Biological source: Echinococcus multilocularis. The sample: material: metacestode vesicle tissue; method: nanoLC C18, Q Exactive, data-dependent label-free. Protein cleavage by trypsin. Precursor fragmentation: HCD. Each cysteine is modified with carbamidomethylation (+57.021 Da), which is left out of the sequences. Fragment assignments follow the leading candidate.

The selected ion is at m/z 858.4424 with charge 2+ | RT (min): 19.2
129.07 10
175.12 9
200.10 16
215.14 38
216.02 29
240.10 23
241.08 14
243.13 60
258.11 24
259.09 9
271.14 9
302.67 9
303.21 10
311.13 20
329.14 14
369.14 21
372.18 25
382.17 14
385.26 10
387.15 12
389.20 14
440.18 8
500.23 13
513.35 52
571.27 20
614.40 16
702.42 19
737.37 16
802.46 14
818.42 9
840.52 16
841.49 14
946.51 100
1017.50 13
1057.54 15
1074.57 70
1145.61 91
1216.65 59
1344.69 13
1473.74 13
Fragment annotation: {"200.10": "int. QA", "215.14": "a2", "240.10": "int. EQ-H2O", "241.08": "int. EE-H2O", "243.13": "b2", "258.11": "int. EQ", "259.09": "int. EE", "271.14": "int. QAA", "303.21": "y2", "311.13": "int. EQA-H2O", "329.14": "int. EQA", "369.14": "int. EEQ-H2O", "372.18": "b3", "387.15": "int. EEQ", "500.23": "b4", "513.35": "y4", "571.27": "b5", "614.40": "y5", "737.37": "y14²⁺", "802.46": "y7", "946.51": "y9", "1057.54": "y10-NH3", "1074.57": "y10", "1145.61": "y11", "1216.65": "y12", "1473.74": "y14"}
Possible identities:
1. LEEQAAQSGGMTPIRK [secure]
Molecular formula: C71H122N22O25S
Calculated monoisotopic mass: 1714.8672 Da
Explained intensity: 80%
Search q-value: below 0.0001
From protein: Secretory carrier-associated membrane protein (EmuJ_001016100, A0A068YJU6)
Protein's organism: Echinococcus multilocularis
Observed mass: 1714.870 Da
Order not shown by the fragments: L1-E2, S8-G9, G10-M11, P13-I14, R15-K16